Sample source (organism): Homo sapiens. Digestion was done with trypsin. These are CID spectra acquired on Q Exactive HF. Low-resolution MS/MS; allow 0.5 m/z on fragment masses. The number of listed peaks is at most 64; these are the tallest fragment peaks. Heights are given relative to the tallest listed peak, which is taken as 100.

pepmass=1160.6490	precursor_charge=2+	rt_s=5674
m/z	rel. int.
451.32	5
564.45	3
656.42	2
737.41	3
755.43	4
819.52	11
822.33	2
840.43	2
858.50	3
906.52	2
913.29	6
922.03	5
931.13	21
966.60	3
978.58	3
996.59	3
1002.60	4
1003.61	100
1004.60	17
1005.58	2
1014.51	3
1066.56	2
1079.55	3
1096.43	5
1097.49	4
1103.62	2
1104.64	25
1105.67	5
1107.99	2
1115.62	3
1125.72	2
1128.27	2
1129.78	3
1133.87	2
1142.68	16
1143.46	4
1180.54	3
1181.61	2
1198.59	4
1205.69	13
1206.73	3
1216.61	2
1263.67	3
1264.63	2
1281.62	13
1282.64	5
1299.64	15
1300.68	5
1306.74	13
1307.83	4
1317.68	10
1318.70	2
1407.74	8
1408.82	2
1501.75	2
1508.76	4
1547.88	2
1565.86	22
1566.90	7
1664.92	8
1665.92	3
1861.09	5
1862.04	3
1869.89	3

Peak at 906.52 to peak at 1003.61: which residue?
The peaks are 97.09 apart, matching proline (P) with residue mass 97.05.

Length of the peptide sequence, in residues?
The peptide is 21 residues long.

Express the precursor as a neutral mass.
The expression (m/z − 1.00728) × 2 evaluates to 2319.283 Da.

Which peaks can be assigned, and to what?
[(451.32, "y1"), (564.45, "y2"), (656.42, "b7"), (737.41, "b8-H2O"), (755.43, "b8"), (819.52, "y5"), (906.52, "y6"), (922.03, "y16-H2O++"), (931.13, "y16++"), (966.60, "y17++"), (996.59, "b11-H2O"), (1003.61, "y7"), (1004.60, "y7 M+1"), (1014.51, "b11"), (1066.56, "y19++"), (1104.64, "y8"), (1105.67, "y8 M+1"), (1115.62, "b12"), (1198.59, "b13-H2O"), (1205.69, "y9"), (1206.73, "y9 M+1"), (1216.61, "b13"), (1299.64, "b14-H2O"), (1306.74, "y10"), (1307.83, "y10 M+1"), (1317.68, "b14"), (1318.70, "b14 M+1"), (1407.74, "y11"), (1408.82, "y11 M+1"), (1501.75, "b16"), (1508.76, "y12"), (1547.88, "y13-H2O"), (1565.86, "y13"), (1566.90, "y13 M+1"), (1664.92, "y14"), (1665.92, "y14 M+1"), (1861.09, "y16"), (1862.04, "y16 M+1"), (1869.89, "b20")]

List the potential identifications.
TSSLAPVVGTTTTTPSPSAIK(tmtpro)
Chance of being right: 99%

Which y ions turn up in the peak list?
y1, y2, y5, y6, y7, y8, y9, y10, y11, y12, y13, y14, y16, y17 and y19.